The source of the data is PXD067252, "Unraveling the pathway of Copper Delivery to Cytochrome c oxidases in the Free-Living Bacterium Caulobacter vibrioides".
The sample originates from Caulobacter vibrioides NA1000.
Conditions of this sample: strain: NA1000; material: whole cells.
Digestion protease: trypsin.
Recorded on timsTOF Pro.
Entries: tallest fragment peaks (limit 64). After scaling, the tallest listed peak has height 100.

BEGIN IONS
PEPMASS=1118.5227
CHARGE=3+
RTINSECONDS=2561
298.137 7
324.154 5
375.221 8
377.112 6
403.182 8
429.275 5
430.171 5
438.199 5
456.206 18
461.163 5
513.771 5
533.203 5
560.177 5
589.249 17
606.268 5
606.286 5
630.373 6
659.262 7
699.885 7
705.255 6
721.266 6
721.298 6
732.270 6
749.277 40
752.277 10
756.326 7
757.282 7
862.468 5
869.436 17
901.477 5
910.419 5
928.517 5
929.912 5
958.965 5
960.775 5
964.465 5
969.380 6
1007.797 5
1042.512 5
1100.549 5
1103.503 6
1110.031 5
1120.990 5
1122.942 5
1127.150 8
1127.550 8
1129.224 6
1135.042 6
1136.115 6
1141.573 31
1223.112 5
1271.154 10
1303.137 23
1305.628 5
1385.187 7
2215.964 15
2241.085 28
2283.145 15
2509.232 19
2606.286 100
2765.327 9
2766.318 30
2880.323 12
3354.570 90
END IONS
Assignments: y4 at 429.275, y9 at 862.468, y13++ at 699.885, y21++ at 1141.573, y24++ +PPE at 1303.137, y25 +C(+57.02) at 2765.327, y26 +D at 2880.323, b4 at 403.182, b6 +AD at 589.249, b7 +C(+57.02) at 749.277, b20 at 2215.964, y24-CH4SO++ at 1271.154, b3-H2O at 298.137, b5-H2O at 456.206, internal PPE at 324.154, y25 M+1 at 2766.318
Candidate: DTVSADC(+57.02)PPEPM(+15.99)NAEDPLFILYTSGSTGKPK (0.90)
Precursor error: -0.5 ppm; Intensity explained: 32%; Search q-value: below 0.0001; Protein: Acetyl-coenzyme A synthetase (acsA, Q9A2I0); Position in protein: 241-271; Measured neutral mass: 3352.546 Da; Order taken from the database: D1-S4, P8-E10, P11-L18, F19-I20, L21-Y22, T23-T27, G28-K31